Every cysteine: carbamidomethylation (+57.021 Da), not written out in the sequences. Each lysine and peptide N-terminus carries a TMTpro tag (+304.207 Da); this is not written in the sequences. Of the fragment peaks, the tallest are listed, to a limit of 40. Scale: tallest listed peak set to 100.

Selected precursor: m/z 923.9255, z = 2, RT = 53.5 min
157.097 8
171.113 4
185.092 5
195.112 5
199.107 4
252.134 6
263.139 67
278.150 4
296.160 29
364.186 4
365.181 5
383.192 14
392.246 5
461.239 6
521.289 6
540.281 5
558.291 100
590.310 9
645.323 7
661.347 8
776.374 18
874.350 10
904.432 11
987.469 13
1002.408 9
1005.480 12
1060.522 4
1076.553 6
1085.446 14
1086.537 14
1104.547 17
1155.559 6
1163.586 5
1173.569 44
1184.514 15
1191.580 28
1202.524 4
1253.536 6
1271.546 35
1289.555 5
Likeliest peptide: SES[Phospho]ADQTVSPPTPF, probability 0.99
Mods: phosphorylation on S3 | Precursor mass error: +0.3 ppm | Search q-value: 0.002 | Protein's organism: Homo sapiens | Precursor neutral mass: 1845.836 Da | Stretches of unproven order: S3-D5, T7-V8, P13-F14
Identified fragments: 157.10 (int(SP-CO)); 171.11 (int(PT-CO)); 185.09 (int(SP)); 195.11 (int(PP)); 199.11 (int(PT)); 263.14 (y2+); 278.15 (int(PPT-H2O)); 296.16 (int(PPT)); 364.19 (y3+); 383.19 (int(SPPT)); 392.25 (b1+); 461.24 (y4+); 521.29 (b2+); 540.28 (y5-H2O+); 558.29 (y5+); 590.31 (b3-H3PO4+); 645.32 (y6+); 661.35 (b4-H3PO4+); 776.37 (b5-H3PO4+); 874.35 (b5+); 904.43 (b6-H3PO4+); 1002.41 (b6+); 1005.48 (b7-H3PO4+); 1085.45 (b7-H2O+); 1104.55 (b8-H3PO4+); 1184.51 (b8-H2O+); 1191.58 (b9-H3PO4+); 1202.52 (b8+); 1271.55 (b9-H2O+); 1289.56 (b9+)

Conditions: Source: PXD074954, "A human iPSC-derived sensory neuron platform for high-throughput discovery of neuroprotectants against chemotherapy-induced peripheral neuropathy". Material from Homo sapiens was analysed. The sample: run type: fraction series; extract: Fe-NTA phosphopeptide enrichment; fraction: 7. The proteins had been digested by trypsin. Instrument = Orbitrap Ascend; fragmentation = HCD.